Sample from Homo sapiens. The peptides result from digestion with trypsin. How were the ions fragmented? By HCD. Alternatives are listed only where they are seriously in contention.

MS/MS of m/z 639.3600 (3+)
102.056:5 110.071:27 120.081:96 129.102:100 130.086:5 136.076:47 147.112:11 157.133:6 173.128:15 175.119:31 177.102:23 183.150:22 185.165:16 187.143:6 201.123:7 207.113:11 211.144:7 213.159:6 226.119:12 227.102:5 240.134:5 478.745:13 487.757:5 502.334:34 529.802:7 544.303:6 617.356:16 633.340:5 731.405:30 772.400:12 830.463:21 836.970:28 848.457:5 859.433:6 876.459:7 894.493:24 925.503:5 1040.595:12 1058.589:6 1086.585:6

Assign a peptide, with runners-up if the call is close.
KDFSRLEPLVNDLTLR
Match probability: 0.99

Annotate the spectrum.
120.08: immonium F, 502.33: y(4), 175.12: y(1), 731.41: y(6), 836.97: y(14)^2, 894.49: y(15)^2, 183.15: internal-PL-28, 830.46: y(7), 185.17: internal-LV-28, 617.36: y(5), 478.75: b(8)-17^2, 226.12: b(2)-18, 1040.60: y(9), 211.14: internal-PL, 876.46: b(7), 213.16: internal-LV, 859.43: b(7)-17, 1086.59: b(9), 848.46: a(7), 102.06: immonium E, 227.10: b(2)-17

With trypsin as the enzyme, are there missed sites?
2 found, after K1 and R5.

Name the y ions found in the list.
y1, y4, y5, y6, y7, y9, y14 and y15.

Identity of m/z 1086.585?
m/z 1086.585 is labelled b(9), which refers to the first 9 residues (KDFSRLEPL), charge 1+.

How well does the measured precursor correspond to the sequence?
Theoretical m/z 639.3582; mass error +2.8 ppm.